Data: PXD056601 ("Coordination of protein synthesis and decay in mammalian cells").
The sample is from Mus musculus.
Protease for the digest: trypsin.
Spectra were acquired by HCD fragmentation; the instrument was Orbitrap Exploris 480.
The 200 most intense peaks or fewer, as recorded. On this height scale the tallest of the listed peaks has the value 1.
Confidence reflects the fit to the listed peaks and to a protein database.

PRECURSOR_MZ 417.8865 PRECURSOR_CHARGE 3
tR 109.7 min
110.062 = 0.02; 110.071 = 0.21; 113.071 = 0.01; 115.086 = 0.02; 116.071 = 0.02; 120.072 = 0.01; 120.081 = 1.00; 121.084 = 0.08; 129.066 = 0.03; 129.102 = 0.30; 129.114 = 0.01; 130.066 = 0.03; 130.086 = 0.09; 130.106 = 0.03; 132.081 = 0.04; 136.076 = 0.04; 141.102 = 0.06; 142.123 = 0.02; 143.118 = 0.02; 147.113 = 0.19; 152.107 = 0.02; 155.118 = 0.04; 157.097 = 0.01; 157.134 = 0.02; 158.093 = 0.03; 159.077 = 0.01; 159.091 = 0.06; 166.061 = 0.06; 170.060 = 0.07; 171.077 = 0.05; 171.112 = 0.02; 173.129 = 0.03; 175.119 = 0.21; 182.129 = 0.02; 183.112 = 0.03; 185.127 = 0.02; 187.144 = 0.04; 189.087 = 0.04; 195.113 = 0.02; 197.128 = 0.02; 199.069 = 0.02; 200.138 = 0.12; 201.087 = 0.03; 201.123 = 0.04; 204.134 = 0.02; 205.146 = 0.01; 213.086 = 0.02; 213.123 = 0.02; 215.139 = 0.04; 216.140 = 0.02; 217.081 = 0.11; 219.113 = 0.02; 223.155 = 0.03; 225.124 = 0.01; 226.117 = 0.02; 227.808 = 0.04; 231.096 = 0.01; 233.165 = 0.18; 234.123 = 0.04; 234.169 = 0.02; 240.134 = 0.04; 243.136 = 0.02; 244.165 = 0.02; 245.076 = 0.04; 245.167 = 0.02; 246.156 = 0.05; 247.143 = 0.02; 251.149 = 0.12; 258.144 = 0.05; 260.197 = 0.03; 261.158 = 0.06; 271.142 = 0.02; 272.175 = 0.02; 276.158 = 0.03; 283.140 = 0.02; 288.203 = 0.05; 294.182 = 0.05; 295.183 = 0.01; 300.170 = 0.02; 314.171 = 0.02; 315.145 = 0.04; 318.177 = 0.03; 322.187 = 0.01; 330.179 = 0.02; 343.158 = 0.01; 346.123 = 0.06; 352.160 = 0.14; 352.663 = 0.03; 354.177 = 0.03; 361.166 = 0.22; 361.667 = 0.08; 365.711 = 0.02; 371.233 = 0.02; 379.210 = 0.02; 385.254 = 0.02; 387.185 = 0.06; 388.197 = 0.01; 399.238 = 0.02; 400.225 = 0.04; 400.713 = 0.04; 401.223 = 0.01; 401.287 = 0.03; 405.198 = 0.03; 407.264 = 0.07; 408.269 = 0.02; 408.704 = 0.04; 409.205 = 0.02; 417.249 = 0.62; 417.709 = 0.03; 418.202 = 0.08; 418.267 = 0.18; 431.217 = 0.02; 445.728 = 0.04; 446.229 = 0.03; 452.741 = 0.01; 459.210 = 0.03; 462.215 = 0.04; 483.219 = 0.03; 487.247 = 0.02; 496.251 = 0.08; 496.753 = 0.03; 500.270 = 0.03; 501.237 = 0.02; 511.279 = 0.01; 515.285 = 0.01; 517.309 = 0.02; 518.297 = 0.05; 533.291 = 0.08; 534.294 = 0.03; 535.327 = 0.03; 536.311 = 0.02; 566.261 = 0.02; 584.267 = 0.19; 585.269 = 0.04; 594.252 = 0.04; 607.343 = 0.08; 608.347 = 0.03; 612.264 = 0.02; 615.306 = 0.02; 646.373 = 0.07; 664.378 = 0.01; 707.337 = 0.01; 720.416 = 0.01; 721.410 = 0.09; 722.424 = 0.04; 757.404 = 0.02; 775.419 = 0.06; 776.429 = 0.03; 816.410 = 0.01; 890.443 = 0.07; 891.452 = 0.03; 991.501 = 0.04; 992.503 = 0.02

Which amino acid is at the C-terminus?
K = lysine.

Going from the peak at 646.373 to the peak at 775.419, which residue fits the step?
Peak-to-peak difference 129.046; matches glutamate (E), residue mass 129.043.

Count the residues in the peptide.
Number of residues: 10.

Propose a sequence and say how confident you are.
FLTDEIKEEK (99%)

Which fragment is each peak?
147.113 y1; 276.158 y2; 405.198 y3; 533.291 y4; 646.373 y5; 775.419 y6; 890.443 y7; 445.728 y7^2; 991.501 y8; 496.251 y8^2; 261.158 b2; 129.102 y1-18; 130.086 y1-17; 258.144 y2-18; 130.066 y2-17^2; 387.185 y3-18; 515.285 y4-18; 757.404 y6-18; 379.210 y6-18^2; 487.247 y8-18^2; 233.165 a2; 346.123 int(TDE); 459.210 int(LTDE); 500.270 int(EIKE); 120.081 imm F; 121.084 imm F+i; 234.169 a2+i; 446.229 y7^2+i; 496.753 y8^2+i; 534.294 y4+i; 776.429 y6+i; 891.452 y7+i; 992.503 y8+i

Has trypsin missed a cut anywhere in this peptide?
1, on the C-terminal side of K7.

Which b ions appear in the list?
b2.

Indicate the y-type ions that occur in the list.
y1, y2, y3, y4, y5, y6, y7 and y8.

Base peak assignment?
The peak at m/z 120.081 is assigned to imm F, which represents the immonium ion of phenylalanine.